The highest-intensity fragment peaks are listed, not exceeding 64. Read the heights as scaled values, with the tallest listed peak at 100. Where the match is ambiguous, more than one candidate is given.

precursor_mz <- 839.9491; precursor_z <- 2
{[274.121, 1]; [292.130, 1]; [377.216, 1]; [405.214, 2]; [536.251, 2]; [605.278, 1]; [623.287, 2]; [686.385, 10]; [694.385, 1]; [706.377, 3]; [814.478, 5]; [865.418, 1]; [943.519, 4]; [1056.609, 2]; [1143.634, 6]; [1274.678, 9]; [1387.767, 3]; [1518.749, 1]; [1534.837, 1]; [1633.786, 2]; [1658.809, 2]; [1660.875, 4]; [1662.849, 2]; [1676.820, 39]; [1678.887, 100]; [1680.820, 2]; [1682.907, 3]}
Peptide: GSFIMSLEKPETIAR
Reliability: 0.99
Not ruled out: none
Modified residues: none
Monoisotopic mass: 1677.8760 Da
Matched intensity: 73%
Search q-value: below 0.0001
Neutral mass: 1677.884 Da
Matched peaks:
274.121	b3-H2O
292.130	b3
377.216	a4
405.214	b4
536.251	b5
605.278	b6-H2O
623.287	b6
686.385	y6
694.385	y12++
814.478	y7
865.418	b8
943.519	y8
1056.609	y9
1143.634	y10
1274.678	y11
1387.767	y12
1534.837	y13
1678.887	precursor

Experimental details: Material from Chryseobacterium nematophagum was analysed. Recorded for this sample: material: culture supernatant (secreted proteins); genotype: wild type; time: overnight culture; extract: TCA precipitation. enzyme=trypsin. Spectrometer: timsTOF HT.